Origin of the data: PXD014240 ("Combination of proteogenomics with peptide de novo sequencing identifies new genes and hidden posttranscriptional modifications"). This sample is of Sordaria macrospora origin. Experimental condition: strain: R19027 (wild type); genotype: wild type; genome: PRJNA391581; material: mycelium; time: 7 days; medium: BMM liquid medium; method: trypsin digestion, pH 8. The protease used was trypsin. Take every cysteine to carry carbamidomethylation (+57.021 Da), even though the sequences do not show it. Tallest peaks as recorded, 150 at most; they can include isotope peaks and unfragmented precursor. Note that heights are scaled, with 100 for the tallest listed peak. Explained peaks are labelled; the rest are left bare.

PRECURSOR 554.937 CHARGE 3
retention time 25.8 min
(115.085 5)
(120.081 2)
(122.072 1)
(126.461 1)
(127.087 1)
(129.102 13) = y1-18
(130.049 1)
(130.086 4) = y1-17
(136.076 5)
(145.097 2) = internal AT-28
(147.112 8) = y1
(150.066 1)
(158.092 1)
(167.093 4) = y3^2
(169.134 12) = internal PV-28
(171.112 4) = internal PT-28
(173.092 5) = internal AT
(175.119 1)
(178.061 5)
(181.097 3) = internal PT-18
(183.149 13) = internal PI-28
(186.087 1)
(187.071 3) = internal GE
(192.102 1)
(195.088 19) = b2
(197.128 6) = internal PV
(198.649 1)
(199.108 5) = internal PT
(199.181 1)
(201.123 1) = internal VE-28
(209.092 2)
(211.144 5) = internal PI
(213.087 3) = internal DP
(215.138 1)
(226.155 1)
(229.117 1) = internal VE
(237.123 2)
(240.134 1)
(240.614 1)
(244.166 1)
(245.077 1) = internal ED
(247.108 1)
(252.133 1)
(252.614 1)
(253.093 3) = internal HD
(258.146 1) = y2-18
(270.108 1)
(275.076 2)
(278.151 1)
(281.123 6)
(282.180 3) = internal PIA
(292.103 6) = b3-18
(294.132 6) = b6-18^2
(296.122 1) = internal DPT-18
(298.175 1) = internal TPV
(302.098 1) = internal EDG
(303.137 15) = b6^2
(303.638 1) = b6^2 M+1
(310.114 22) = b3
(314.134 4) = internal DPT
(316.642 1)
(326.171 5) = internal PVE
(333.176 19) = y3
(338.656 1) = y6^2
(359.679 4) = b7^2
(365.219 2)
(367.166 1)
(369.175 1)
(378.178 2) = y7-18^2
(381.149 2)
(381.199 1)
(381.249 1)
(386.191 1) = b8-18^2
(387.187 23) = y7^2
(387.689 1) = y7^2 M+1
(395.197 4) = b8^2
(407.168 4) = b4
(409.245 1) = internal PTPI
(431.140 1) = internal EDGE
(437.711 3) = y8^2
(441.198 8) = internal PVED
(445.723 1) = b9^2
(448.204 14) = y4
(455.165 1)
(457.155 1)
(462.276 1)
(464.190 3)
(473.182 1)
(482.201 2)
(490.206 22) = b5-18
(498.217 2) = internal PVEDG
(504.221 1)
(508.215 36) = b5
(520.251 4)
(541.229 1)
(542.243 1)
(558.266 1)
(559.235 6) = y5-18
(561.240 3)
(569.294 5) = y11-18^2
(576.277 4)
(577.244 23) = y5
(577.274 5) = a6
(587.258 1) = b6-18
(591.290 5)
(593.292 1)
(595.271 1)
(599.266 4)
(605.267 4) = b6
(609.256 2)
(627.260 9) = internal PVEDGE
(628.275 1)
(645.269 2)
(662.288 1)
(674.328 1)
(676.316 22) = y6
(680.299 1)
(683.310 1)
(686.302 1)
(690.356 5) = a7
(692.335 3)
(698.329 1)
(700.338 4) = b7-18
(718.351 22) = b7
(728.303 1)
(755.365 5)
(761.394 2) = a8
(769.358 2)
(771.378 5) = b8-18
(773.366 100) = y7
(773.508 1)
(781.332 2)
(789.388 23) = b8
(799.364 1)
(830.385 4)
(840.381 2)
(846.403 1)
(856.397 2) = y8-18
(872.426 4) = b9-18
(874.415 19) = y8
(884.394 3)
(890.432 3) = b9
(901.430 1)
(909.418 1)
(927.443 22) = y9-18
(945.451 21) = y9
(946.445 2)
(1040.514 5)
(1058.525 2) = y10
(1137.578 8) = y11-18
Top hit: GHDPTPIATPVEDGEK, probability 0.99
Molecular formula: C71H111N19O27
Protein: PPM-type phosphatase domain-containing protein (SMACR_12795, A0A8S8ZX56)
Position in protein: 560-575
Precursor neutral mass: 1661.789 Da
Order taken from the database: G1-H2, G14-E15